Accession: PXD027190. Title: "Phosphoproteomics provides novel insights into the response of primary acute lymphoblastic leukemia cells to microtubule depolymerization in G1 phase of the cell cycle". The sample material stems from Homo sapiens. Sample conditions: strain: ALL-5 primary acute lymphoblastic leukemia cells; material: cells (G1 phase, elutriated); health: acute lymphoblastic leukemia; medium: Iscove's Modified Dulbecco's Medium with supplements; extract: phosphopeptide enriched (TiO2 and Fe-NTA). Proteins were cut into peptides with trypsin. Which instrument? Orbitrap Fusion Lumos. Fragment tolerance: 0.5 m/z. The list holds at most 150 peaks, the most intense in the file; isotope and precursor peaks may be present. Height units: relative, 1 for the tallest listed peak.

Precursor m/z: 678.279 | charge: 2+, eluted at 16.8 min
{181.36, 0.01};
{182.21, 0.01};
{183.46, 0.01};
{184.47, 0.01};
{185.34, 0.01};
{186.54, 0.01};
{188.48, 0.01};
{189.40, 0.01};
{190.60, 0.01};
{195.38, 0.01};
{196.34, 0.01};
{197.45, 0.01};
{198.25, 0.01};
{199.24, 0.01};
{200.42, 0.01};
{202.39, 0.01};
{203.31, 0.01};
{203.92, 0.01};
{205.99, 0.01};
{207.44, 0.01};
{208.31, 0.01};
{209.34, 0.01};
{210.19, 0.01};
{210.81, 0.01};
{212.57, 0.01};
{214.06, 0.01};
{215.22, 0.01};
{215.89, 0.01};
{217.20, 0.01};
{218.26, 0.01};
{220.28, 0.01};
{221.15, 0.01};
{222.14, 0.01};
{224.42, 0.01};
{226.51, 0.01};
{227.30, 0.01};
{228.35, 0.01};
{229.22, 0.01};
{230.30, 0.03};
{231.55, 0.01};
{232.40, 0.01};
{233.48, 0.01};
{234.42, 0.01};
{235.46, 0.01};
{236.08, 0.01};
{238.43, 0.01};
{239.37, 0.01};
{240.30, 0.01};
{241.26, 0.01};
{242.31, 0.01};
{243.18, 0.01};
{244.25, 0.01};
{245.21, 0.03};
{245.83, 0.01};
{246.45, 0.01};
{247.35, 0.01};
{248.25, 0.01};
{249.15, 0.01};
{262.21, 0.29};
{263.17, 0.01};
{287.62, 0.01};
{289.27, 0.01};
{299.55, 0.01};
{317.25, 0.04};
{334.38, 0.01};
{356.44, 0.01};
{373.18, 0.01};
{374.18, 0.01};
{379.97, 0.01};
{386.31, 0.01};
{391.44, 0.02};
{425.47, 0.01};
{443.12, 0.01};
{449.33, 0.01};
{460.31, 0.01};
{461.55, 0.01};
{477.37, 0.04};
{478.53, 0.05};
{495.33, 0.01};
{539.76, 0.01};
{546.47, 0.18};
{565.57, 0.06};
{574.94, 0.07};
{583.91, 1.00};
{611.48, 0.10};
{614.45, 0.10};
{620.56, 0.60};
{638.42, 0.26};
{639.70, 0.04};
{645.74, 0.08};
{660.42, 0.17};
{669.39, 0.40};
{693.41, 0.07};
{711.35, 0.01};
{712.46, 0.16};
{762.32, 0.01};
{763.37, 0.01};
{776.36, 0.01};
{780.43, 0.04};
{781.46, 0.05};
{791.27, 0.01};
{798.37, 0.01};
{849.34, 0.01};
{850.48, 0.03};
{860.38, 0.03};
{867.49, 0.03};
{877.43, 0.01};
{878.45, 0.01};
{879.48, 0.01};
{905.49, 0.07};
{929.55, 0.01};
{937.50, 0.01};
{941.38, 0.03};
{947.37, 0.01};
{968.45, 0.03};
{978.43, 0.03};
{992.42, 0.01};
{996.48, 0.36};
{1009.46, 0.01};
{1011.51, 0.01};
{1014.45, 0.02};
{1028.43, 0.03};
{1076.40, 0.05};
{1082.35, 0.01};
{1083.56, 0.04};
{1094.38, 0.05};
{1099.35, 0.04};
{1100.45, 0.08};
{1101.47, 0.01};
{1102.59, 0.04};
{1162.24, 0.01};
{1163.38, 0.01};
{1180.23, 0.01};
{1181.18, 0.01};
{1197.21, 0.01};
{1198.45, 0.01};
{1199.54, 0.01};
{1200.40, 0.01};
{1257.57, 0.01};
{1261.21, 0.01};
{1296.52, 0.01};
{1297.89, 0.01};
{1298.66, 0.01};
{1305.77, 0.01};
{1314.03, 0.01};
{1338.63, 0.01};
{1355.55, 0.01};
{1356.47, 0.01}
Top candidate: [TMT6plex]-SC[Carbamidomethyl]S[Phospho]FSSESR 0.95
Modifications: a TMT 6/10/11-plex tag on the N-terminus, carbamidomethylation on C2 and phosphorylation on S3
Chemical formula: C48[13C]4H84N14[15N]O23PS
Calculated mass: 1354.5427 Da
Explained intensity: 39%
Backbone bonds with an ion: 6 of 8
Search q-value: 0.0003
Source protein: DENN domain-containing protein 4C (DENND4C, Q5VZ89)
Position in protein: 1044-1052
Protein's organism: Homo sapiens
Interpreted peaks: y2-NH3+ at 245.21; y2+ at 262.21; b1+ at 317.25; b2+ at 477.37; y4+ at 478.53; b3-H3PO4+ at 546.47; y5+ at 565.57; precursor-H2O++ at 669.39; b4-H3PO4+ at 693.41; y6+ at 712.46; b5-H3PO4+ at 780.43; y7-H3PO4+ at 781.46; a5+ at 850.48; b5-H2O+ at 860.38; b6-H3PO4+ at 867.49; y8-H3PO4+ at 941.38; b7-H3PO4+ at 996.48; b7-H2O+ at 1076.40; b8-H3PO4+ at 1083.56; b7+ at 1094.38